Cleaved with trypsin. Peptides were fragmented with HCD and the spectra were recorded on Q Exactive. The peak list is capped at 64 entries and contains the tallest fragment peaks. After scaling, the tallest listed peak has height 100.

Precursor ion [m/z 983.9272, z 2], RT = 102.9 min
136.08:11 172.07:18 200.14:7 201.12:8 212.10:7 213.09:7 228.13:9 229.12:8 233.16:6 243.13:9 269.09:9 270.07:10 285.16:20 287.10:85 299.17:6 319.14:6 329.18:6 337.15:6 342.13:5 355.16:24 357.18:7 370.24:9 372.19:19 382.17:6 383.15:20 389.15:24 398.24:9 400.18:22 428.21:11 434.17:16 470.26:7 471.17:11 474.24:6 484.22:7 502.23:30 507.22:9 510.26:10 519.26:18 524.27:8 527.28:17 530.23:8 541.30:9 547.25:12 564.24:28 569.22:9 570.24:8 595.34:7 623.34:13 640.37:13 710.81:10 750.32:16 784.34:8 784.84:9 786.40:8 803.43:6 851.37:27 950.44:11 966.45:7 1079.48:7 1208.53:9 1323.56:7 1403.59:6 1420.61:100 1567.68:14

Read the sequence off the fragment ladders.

The precursor appears at m/z 983.9272 with charge 2+; its neutral mass is 1965.840 Da.

Start at 19.018 (water plus a proton) and follow the y series from the C-terminus:
y? 507.22: +488.20 = a gap, not read here
y? 564.24: +57.02 = G
y? 750.32: +186.08 = W
y? 851.37: +101.05 = T
y? 950.44: +99.07 = V
y? 1079.48: +129.04 = E
y? 1208.53: +129.05 = E
y? 1323.56: +115.03 = D
y? 1420.61: +97.05 = P
y? 1567.68: +147.07 = F
From the last y ion to the whole peptide (MH+): 399.17 = a gap, not read here

b series (read from the N-terminus; start 1.007, a proton):
b2 172.07: +171.06 = a gap (could be G + N, in either order)
b3 287.10: +115.03 = D
b4 400.18: +113.08 = L/I
b5 547.25: +147.07 = F
b? 1403.59: +856.34 = a gap, not read here

That gives [gap 171.06]DLFPDEEVTWG[gap 488.20]; these steps do not settle the rest. Read L as L or I.

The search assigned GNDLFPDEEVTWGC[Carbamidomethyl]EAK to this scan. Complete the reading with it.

171.06 = GN (calculated 171.064)
488.20 = C[Carbamidomethyl]EAK (calculated 488.205)
The whole peptide comes to 1965.841 Da, against 1965.840 measured.

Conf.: secure, 99%
Peak identities: 172.07 is b2 | 200.14 is y2-H2O | 201.12 is y2-NH3 | 213.09 is internal PD | 229.12 is internal DL | 269.09 is b3-H2O | 270.07 is b3-NH3 | 287.10 is b3 | 329.18 is y3-H2O | 342.13 is internal PDE | 372.19 is a4 | 382.17 is b4-H2O | 383.15 is b4-NH3 | 400.18 is b4 | 471.17 is internal PDEE | 507.22 is y4 | 519.26 is a5 | 530.23 is b5-NH3 | 547.25 is b5 | 564.24 is y5 | 570.24 is internal PDEEV | 710.81 is y12++ | 750.32 is y6 | 784.34 is y13++ | 784.84 is y13++ 13C | 851.37 is y7 | 950.44 is y8 | 1079.48 is y9 | 1208.53 is y10 | 1323.56 is y11 | 1403.59 is b12 | 1420.61 is y12 | 1567.68 is y13